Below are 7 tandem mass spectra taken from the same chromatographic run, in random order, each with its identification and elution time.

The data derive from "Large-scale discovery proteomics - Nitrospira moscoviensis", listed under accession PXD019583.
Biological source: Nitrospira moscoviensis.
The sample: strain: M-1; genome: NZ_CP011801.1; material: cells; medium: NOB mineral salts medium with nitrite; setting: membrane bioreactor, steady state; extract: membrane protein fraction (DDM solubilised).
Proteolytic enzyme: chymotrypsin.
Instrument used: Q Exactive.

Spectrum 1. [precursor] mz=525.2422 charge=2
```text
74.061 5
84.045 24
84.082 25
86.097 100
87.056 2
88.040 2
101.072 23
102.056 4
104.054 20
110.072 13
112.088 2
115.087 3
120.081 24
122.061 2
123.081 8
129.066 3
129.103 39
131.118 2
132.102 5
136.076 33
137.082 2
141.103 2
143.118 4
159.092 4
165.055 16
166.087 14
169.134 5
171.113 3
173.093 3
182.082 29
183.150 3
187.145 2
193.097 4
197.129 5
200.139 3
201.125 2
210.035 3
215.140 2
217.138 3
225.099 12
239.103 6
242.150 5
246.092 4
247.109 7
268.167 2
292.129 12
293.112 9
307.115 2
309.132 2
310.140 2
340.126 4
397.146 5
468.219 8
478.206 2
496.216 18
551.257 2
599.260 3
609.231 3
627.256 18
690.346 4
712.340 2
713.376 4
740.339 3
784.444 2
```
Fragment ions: 86.097 = imm L/I, 136.076 = imm Y, 182.082 = y1, 84.045 = imm Q-NH3, 101.072 = imm Q, 104.054 = imm M, 496.216 = b5, 627.256 = b6, 110.072 = imm H, 292.129 = y2-H2O, 225.099 = b2, 293.112 = y2-NH3, 468.219 = a5, 242.150 = internal LQ, 397.146 = b4, 340.126 = b3, 740.339 = b7, 599.260 = a6, 478.206 = b5-H2O, 310.140 = y2, 88.040 = imm D
Top hit: SHDGVMLQY
Conf.: 0.99
Other candidates: nothing close
Eluted at 19.5 min

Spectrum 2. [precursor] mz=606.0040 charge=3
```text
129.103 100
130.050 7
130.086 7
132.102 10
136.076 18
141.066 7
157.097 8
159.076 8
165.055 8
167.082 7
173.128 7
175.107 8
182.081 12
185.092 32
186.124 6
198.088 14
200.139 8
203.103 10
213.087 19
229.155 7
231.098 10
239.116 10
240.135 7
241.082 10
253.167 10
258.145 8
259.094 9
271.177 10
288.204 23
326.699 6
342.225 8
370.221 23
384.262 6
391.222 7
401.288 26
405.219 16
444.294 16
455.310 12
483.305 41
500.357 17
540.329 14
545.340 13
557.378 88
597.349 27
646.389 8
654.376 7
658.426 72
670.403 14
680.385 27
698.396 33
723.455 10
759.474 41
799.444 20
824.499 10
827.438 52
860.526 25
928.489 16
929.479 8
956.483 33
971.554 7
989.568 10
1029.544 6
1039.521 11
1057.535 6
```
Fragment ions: 129.103 = internal GV-CO, 557.378 = y5, 658.426 = y6, 827.438 = b8, 483.305 = b4, 759.474 = y7, 956.483 = b9, 698.396 = b7, 185.092 = internal TT-H2O, 597.349 = b6, 680.385 = b7-H2O, 401.288 = y3, 860.526 = y8, 288.204 = y2, 370.221 = b3, 799.444 = a8, 213.087 = internal TE-H2O, 500.357 = y4, 405.219 = b8-H2O++, 928.489 = a9, 540.329 = b5, 670.403 = a7, 455.310 = a4, 1039.521 = b10-H2O, 203.103 = internal TT, 241.082 = internal EE-H2O, 132.102 = y1, 231.098 = internal TE, 989.568 = y9, 271.177 = y2-NH3, 259.094 = internal EE, 342.225 = a3, 157.097 = internal GV, 159.076 = internal GT, 258.145 = internal TGV, 175.107 = internal TT-CO, 141.066 = internal GT-H2O, 971.554 = y9-H2O, 240.135 = internal TGV-H2O, 384.262 = y3-NH3, 1057.535 = b10
Top hit: RNVIGGTEETTTGVIRL
Conf.: 0.99
Other candidates: nothing close
Eluted at 23.1 min

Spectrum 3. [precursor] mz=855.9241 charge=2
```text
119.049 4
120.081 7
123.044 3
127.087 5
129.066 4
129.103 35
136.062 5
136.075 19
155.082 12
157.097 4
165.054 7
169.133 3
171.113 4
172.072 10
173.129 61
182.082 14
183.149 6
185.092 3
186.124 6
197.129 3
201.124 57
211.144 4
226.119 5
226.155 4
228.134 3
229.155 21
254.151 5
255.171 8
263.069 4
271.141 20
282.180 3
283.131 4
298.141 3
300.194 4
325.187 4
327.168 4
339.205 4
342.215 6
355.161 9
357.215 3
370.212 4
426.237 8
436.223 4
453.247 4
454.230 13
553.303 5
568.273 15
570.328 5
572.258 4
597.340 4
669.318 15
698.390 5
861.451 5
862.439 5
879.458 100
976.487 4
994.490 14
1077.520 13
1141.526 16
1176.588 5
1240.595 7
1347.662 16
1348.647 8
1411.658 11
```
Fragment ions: 879.458 = y7, 173.129 = a2, 201.124 = b2, 129.103 = internal VG-CO, 271.141 = internal VGN, 136.075 = imm Y, 1141.526 = y9, 1347.662 = y12-CH4SO, 568.273 = y4, 669.318 = y5, 182.082 = y1, 994.490 = y8, 454.230 = b5-NH3, 1077.520 = y9-CH4SO, 1411.658 = y12, 172.072 = internal GN, 1240.595 = y10, 183.149 = internal PI-CO, 553.303 = b6-NH3, 570.328 = b6, 861.451 = y7-H2O, 862.439 = y7-NH3, 1176.588 = y10-CH4SO, 698.390 = internal PITRET, 283.131 = y2, 453.247 = b5-H2O, 597.340 = internal PITRE, 263.069 = internal M(+15.99)D, 339.205 = b4-H2O, 370.212 = internal VGNV, 300.194 = b3, 211.144 = internal PI, 976.487 = y8-H2O, 157.097 = internal VG, 357.215 = b4, 282.180 = b3-H2O
Top hit: SLVGNVM(+15.99)DPITRETY
Conf.: 0.99
Other candidates: nothing close
Eluted at 26.8 min

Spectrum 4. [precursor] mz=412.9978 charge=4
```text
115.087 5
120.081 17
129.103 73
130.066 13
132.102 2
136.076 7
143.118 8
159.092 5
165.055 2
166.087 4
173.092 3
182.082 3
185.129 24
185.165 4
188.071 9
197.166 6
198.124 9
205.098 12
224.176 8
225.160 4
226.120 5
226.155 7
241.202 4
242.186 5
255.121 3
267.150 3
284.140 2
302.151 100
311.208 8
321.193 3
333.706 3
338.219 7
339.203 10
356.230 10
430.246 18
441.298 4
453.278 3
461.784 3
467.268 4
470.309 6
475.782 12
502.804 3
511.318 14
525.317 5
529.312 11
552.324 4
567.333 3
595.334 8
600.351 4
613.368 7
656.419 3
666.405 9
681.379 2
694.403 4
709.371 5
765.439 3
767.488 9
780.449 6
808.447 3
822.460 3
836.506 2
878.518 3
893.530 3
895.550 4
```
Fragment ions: 302.151 = y2, 430.246 = y3, 475.782 = b9++, 205.098 = y1, 529.312 = y4, 339.203 = b3-NH3, 356.230 = b3, 198.124 = internal PQ-CO, 595.334 = internal PQVRGG, 224.176 = b2-H2O, 226.155 = internal KP, 338.219 = b3-H2O, 159.092 = imm W, 242.186 = b2, 525.317 = b10++, 226.120 = internal PQ, 467.268 = b9-NH3++, 600.351 = y5, 225.160 = b2-NH3, 552.324 = b11-NH3++, 453.278 = b4, 893.530 = b8, 836.506 = b7, 284.140 = y2-H2O
Top hit: KLNPQVRGGVAVKPW
Conf.: 0.99
Other candidates: nothing close
Eluted at 17.3 min

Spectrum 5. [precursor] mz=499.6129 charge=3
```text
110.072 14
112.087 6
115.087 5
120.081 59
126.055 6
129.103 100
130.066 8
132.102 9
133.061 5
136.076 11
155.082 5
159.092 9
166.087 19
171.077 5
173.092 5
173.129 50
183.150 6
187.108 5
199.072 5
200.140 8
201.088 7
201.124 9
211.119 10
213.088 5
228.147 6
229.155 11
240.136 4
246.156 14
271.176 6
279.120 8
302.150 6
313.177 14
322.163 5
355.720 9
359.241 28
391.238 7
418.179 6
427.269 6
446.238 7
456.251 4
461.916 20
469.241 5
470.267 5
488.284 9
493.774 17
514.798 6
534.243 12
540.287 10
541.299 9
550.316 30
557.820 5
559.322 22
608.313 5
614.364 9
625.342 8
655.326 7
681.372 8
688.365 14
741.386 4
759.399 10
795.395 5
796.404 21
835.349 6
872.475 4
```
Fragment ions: 550.316 = y10++, 359.241 = y3, 559.322 = y5, 313.177 = b6++, 688.365 = y6, 759.399 = y7, 488.284 = y4, 614.364 = y11++, 132.102 = y1, 625.342 = b6, 112.087 = imm R-NH3, 514.798 = y9++, 271.176 = y2-NH3, 608.313 = b6-NH3, 199.072 = b2, 171.077 = a2, 469.241 = b5, 741.386 = y7-H2O
Top hit: (-17.03)-QSAKARIAEAEARL
Conf.: 0.99
Other candidates: nothing close
Eluted at 22.7 min

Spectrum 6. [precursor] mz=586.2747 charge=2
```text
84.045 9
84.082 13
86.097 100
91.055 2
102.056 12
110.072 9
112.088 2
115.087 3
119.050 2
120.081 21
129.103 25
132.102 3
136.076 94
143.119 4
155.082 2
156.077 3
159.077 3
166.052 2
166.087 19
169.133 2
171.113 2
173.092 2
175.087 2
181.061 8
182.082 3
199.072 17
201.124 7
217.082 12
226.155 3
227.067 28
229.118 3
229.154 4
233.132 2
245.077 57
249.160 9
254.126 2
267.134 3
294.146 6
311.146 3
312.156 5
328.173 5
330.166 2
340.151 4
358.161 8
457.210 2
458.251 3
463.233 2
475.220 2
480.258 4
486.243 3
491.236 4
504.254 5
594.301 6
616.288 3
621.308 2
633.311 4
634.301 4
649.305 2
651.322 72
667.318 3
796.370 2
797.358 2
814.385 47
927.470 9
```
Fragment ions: 86.097 = imm L/I, 136.076 = imm Y, 651.322 = y6, 245.077 = b2, 814.385 = y7, 227.067 = b2-H2O, 120.081 = imm F, 166.087 = y1, 217.082 = a2, 102.056 = a1, 84.045 = imm E-H2O, 927.470 = y8, 358.161 = b3, 201.124 = internal DL-CO, 594.301 = y5, 328.173 = internal GNR, 633.311 = y6-H2O, 340.151 = b3-H2O, 634.301 = y6-NH3, 491.236 = internal YGNR, 480.258 = y4, 159.077 = internal GT, 267.134 = y2, 229.118 = internal DL, 463.233 = y4-NH3, 796.370 = y7-H2O, 112.088 = imm R-NH3, 797.358 = y7-NH3, 330.166 = a3
Top hit: EDLYGNRGTF
Conf.: 0.99
Other candidates: nothing close
Eluted at 19.9 min

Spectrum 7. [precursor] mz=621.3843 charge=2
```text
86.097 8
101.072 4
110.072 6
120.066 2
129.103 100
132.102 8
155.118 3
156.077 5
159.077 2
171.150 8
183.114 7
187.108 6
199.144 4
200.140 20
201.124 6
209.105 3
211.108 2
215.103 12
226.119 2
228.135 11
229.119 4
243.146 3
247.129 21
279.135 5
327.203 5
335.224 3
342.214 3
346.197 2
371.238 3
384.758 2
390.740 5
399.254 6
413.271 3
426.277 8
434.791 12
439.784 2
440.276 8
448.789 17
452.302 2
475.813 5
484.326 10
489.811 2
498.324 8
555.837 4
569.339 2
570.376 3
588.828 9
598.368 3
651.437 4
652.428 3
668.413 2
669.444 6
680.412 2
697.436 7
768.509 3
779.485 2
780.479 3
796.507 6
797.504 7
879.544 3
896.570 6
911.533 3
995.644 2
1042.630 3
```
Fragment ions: 247.129 = y2, 200.140 = b2, 448.789 = b8++, 132.102 = y1, 86.097 = imm L/I, 440.276 = b8-NH3++, 498.324 = b9++, 797.504 = b7, 183.114 = b2-NH3, 399.254 = b7++, 896.570 = b8, 669.444 = b6, 390.740 = b7-NH3++, 327.203 = internal VQV, 651.437 = b6-H2O, 555.837 = b10++, 229.119 = y2-H2O, 101.072 = imm Q, 1042.630 = y9, 570.376 = b5, 780.479 = b7-NH3, 371.238 = internal KKN, 342.214 = internal NKV, 879.544 = b8-NH3, 335.224 = b6++, 489.811 = b9-NH3++, 346.197 = y3, 439.784 = b8-H2O++, 995.644 = b9, 779.485 = b7-H2O
Top hit: AKKNKVQVVDL
Conf.: 0.98
Other candidates: nothing close
Eluted at 10.0 min